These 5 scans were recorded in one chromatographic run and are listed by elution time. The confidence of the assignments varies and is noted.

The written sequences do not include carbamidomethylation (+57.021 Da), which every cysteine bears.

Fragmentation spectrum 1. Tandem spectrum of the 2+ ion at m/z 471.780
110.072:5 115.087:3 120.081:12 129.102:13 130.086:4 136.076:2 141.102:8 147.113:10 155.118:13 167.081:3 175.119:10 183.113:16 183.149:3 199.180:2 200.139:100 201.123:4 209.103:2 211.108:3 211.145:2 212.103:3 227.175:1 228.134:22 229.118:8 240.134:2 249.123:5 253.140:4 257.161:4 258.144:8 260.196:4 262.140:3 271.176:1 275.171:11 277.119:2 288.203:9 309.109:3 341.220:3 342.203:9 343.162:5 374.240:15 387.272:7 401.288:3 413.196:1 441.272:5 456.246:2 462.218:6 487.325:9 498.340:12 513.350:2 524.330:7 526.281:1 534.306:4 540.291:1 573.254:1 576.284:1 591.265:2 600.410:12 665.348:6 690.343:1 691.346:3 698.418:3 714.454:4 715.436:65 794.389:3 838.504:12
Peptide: NIN(+0.98)LIVQK 0.90
Modified residues: deamidation on N3
Elemental formula: C42H75N11O13
Bond coverage: 6 of 7
Order not shown by the fragments: N1-I2
Peak labels:
110.072 5 n/a
115.087 3 n/a
120.081 12 n/a
129.102 13 y1-H2O
130.086 4 y1-NH3
136.076 2 n/a
141.102 8 n/a
147.113 10 y1
155.118 13 n/a
167.081 3 n/a
175.119 10 n/a
183.113 16 n/a
183.149 3 n/a
199.180 2 internal LI-CO
200.139 100 a2
201.123 4 internal IN(+0.98)-CO
209.103 2 n/a
211.108 3 b2-NH3
211.145 2 n/a
212.103 3 n/a
227.175 1 internal LI
228.134 22 b2
229.118 8 internal IN(+0.98)
240.134 2 n/a
249.123 5 n/a
253.140 4 n/a
257.161 4 y2-H2O
258.144 8 y2-NH3
260.196 4 n/a
262.140 3 n/a
271.176 1 n/a
275.171 11 y2
277.119 2 n/a
288.203 9 n/a
309.109 3 n/a
341.220 3 internal IVQ
342.203 9 internal IN(+0.98)L
343.162 5 b3
374.240 15 y3
387.272 7 n/a
401.288 3 n/a
413.196 1 n/a
441.272 5 internal N(+0.98)LIV
456.246 2 b4
462.218 6 n/a
487.325 9 y4
498.340 12 n/a
513.350 2 n/a
524.330 7 n/a
526.281 1 n/a
534.306 4 n/a
540.291 1 n/a
573.254 1 n/a
576.284 1 n/a
591.265 2 n/a
600.410 12 y5
665.348 6 n/a
690.343 1 n/a
691.346 3 n/a
698.418 3 n/a
714.454 4 n/a
715.436 65 y6
794.389 3 n/a
838.504 12 n/a

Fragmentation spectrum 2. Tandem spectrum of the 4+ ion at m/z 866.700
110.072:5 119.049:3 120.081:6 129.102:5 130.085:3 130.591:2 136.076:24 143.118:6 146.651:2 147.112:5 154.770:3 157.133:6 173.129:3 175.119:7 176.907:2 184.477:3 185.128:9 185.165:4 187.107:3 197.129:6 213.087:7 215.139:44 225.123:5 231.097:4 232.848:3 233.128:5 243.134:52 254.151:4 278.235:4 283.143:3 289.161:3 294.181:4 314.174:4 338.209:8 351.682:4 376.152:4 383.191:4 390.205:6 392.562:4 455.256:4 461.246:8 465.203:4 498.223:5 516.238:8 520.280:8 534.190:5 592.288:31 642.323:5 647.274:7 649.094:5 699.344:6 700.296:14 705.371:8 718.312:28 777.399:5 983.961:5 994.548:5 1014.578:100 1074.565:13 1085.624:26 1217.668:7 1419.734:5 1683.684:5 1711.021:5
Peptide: EIQRTMLELLNQLDGFDSRGDVKVIMATNR as its M+1 isotope 0.55
Peak labels:
110.072 5 n/a
119.049 3 n/a
120.081 6 F immonium
129.102 5 n/a
130.085 3 n/a
130.591 2 n/a
136.076 24 n/a
143.118 6 n/a
146.651 2 n/a
147.112 5 n/a
154.770 3 n/a
157.133 6 n/a
173.129 3 n/a
175.119 7 y1
176.907 2 n/a
184.477 3 n/a
185.128 9 n/a
185.165 4 n/a
187.107 3 n/a
197.129 6 n/a
213.087 7 n/a
215.139 44 a2
225.123 5 b2-H2O
231.097 4 n/a
232.848 3 n/a
233.128 5 n/a
243.134 52 b2
254.151 4 n/a
278.235 4 n/a
283.143 3 n/a
289.161 3 y2
294.181 4 n/a
314.174 4 n/a
338.209 8 n/a
351.682 4 n/a
376.152 4 n/a
383.191 4 n/a
390.205 6 y3
392.562 4 n/a
455.256 4 n/a
461.246 8 y4
465.203 4 n/a
498.223 5 n/a
516.238 8 n/a
520.280 8 n/a
534.190 5 n/a
592.288 31 y5
642.323 5 n/a
647.274 7 n/a
649.094 5 n/a
699.344 6 n/a
700.296 14 n/a
705.371 8 y6
718.312 28 n/a
777.399 5 n/a
983.961 5 n/a
994.548 5 n/a
1014.578 100 y9-NH3
1074.565 13 n/a
1085.624 26 n/a
1217.668 7 n/a
1419.734 5 n/a
1683.684 5 n/a
1711.021 5 n/a

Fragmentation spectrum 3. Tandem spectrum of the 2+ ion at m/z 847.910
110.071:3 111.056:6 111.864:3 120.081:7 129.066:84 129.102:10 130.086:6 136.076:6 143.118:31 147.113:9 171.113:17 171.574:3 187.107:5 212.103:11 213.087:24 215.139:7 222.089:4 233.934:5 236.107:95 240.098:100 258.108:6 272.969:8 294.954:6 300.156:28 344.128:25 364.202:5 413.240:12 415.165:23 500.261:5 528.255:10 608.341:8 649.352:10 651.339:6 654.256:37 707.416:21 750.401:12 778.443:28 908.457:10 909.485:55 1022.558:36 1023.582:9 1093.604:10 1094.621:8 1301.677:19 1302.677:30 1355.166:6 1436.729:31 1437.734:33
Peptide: (+43.01)-SQPDMAIMAVNTFVK 0.90
Modified residues: carbamylation on the N-terminus
Elemental formula: C73H119N19O23S2
Bond coverage: 8 of 14
Taxon: Homo sapiens
Order not shown by the fragments: S1-Q2, P3-M5, N11-V14
Peak labels:
110.071 3 n/a
111.056 6 n/a
111.864 3 n/a
120.081 7 F immonium
129.066 84 n/a
129.102 10 y1-H2O
130.086 6 y1-NH3
136.076 6 n/a
143.118 31 n/a
147.113 9 y1
171.113 17 n/a
171.574 3 n/a
187.107 5 n/a
212.103 11 n/a
213.087 24 n/a
215.139 7 n/a
222.089 4 n/a
233.934 5 n/a
236.107 95 n/a
240.098 100 n/a
258.108 6 n/a
272.969 8 n/a
294.954 6 n/a
300.156 28 n/a
344.128 25 internal PDM
364.202 5 n/a
413.240 12 n/a
415.165 23 internal PDMA
500.261 5 n/a
528.255 10 n/a
608.341 8 y5
649.352 10 n/a
651.339 6 n/a
654.256 37 n/a
707.416 21 y6
750.401 12 n/a
778.443 28 y7
908.457 10 n/a
909.485 55 y8
1022.558 36 y9
1023.582 9 n/a
1093.604 10 y10
1094.621 8 n/a
1301.677 19 n/a
1302.677 30 n/a
1355.166 6 n/a
1436.729 31 y13
1437.734 33 y13 M+1

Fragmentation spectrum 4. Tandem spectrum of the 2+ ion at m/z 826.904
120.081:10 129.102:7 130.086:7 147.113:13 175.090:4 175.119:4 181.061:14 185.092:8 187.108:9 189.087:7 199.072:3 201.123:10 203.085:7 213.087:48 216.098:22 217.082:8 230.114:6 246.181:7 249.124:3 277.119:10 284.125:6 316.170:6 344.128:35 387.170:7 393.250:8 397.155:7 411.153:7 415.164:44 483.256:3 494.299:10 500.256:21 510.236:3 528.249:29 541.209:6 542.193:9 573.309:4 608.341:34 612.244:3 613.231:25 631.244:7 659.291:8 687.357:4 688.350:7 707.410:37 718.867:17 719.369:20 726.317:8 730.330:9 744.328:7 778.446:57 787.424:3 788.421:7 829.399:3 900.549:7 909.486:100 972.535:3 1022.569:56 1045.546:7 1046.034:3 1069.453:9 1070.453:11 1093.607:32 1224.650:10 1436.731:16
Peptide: SQ(+0.98)PDMAIMAVNTFVK 0.99
Modified residues: deamidation on Q2
Elemental formula: C72H117N17O23S2
Bond coverage: 12 of 14
Taxon: Homo sapiens
Order not shown by the fragments: S1-Q2, P3-D4
Peak labels:
120.081 10 F immonium
129.102 7 y1-H2O
130.086 7 y1-NH3
147.113 13 y1
175.090 4 internal MA-CO
175.119 4 n/a
181.061 14 n/a
185.092 8 internal PD-CO
187.108 9 n/a
189.087 7 a2
199.072 3 b2-H2O
201.123 10 n/a
203.085 7 internal MA
213.087 48 internal PD
216.098 22 internal NT
217.082 8 b2
230.114 6 n/a
246.181 7 y2
249.124 3 internal TF
277.119 10 n/a
284.125 6 n/a
316.170 6 internal MAI
344.128 35 internal PDM
387.170 7 n/a
393.250 8 y3
397.155 7 n/a
411.153 7 b4-H2O
415.164 44 internal PDMA
483.256 3 n/a
494.299 10 y4
500.256 21 n/a
510.236 3 n/a
528.249 29 internal PDMAI
541.209 6 n/a
542.193 9 b5-H2O
573.309 4 n/a
608.341 34 y5
612.244 3 n/a
613.231 25 b6-H2O
631.244 7 b6
659.291 8 internal PDMAIM
687.357 4 n/a
688.350 7 n/a
707.410 37 y6
718.867 17 y13²⁺
719.369 20 y13²⁺ M+1
726.317 8 b7-H2O
730.330 9 n/a
744.328 7 b7
778.446 57 y7
787.424 3 n/a
788.421 7 n/a
829.399 3 n/a
900.549 7 n/a
909.486 100 y8
972.535 3 n/a
1022.569 56 y9
1045.546 7 n/a
1046.034 3 n/a
1069.453 9 n/a
1070.453 11 n/a
1093.607 32 y10
1224.650 10 y11
1436.731 16 y13

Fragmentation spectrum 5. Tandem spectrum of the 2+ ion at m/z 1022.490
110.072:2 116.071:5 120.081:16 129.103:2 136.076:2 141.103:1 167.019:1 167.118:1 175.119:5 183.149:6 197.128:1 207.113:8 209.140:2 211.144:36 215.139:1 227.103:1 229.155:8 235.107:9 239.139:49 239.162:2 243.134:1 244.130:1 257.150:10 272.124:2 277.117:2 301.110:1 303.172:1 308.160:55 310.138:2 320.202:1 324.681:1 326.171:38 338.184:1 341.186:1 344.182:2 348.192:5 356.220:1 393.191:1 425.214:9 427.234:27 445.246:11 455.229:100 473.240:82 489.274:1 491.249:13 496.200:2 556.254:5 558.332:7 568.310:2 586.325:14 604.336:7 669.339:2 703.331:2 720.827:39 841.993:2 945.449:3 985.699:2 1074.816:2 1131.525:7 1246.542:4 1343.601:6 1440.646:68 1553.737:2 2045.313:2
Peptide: (+42.01)-TISFIPPDGEFELMSYR 0.99
Modified residues: acetylation on the N-terminus
Elemental formula: C94H138N20O29S
Bond coverage: 12 of 16
Taxon: Homo sapiens
Order not shown by the fragments: T1-I2, D8-E10, F11-E12
Peak labels:
110.072 2 n/a
116.071 5 a1
120.081 16 F immonium
129.103 2 n/a
136.076 2 Y immonium
141.103 1 n/a
167.019 1 n/a
167.118 1 n/a
175.119 5 y1
183.149 6 internal IP-CO
197.128 1 n/a
207.113 8 internal SF-CO
209.140 2 n/a
211.144 36 internal IP
215.139 1 internal EL-CO
227.103 1 n/a
229.155 8 a2
235.107 9 internal SF
239.139 49 b2-H2O
239.162 2 n/a
243.134 1 internal EL
244.130 1 n/a
257.150 10 b2
272.124 2 n/a
277.117 2 internal EF
301.110 1 n/a
303.172 1 n/a
308.160 55 n/a
310.138 2 internal PPD
320.202 1 n/a
324.681 1 n/a
326.171 38 b3-H2O
338.184 1 y2
341.186 1 n/a
344.182 2 b3
348.192 5 internal ISF
356.220 1 n/a
393.191 1 n/a
425.214 9 y3
427.234 27 n/a
445.246 11 internal SFIP
455.229 100 n/a
473.240 82 b4-H2O
489.274 1 n/a
491.249 13 b4
496.200 2 internal PPDGE
556.254 5 y4
558.332 7 n/a
568.310 2 n/a
586.325 14 b5-H2O
604.336 7 b5
669.339 2 y5
703.331 2 n/a
720.827 39 y12²⁺
841.993 2 n/a
945.449 3 y7
985.699 2 n/a
1074.816 2 n/a
1131.525 7 n/a
1246.542 4 y10
1343.601 6 y11
1440.646 68 y12
1553.737 2 y13
2045.313 2 n/a

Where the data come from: The sample material stems from Homo sapiens. Proteolysis: trypsin. The data were collected using HCD fragmentation.